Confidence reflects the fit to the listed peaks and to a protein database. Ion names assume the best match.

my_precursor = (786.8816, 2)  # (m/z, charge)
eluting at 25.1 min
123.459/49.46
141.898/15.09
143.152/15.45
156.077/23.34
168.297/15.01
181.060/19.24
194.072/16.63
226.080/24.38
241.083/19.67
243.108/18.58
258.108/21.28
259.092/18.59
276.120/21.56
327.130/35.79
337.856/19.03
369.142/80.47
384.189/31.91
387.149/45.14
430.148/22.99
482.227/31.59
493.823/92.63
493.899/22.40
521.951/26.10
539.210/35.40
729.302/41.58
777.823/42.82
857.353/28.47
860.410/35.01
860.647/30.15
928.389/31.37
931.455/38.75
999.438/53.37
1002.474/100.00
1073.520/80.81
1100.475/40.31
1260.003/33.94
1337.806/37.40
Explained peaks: 276.120 = y2 +QE; 860.410 = y7; 931.455 = y8 +A; 1002.474 = y9 +A; 1073.520 = y10 +A; 259.092 = b2 +EE; 387.149 = b3 +Q; 258.108 = y2-H2O; 241.083 = b2-H2O; 369.142 = b3-H2O; 482.227 = b4-H2O
Best match: EEQLAAAKAQQEQE (very high, 99%)
Chemical formula: C64H105N19O27
Theoretical neutral mass: 1571.7427 Da
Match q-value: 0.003
Source protein: Glucosidase 2 subunit beta (PRKCSH, P14314)
Position in protein: 199-212
Species: Homo sapiens
Neutral mass: 1571.749 Da

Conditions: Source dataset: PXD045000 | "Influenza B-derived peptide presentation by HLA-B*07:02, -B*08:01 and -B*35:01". Material from Homo sapiens was analysed. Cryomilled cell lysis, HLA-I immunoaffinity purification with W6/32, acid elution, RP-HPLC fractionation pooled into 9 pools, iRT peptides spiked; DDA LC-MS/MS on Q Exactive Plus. Recorded for this sample: strain: C1R.B*35:01; material: B-lymphoblastoid cells; genotype: transfected with HLA-B*35:01; treatment: uninfected; extract: HLA class I peptides immunopurified with W6/32 antibody; fraction: pool 6. Protease: none.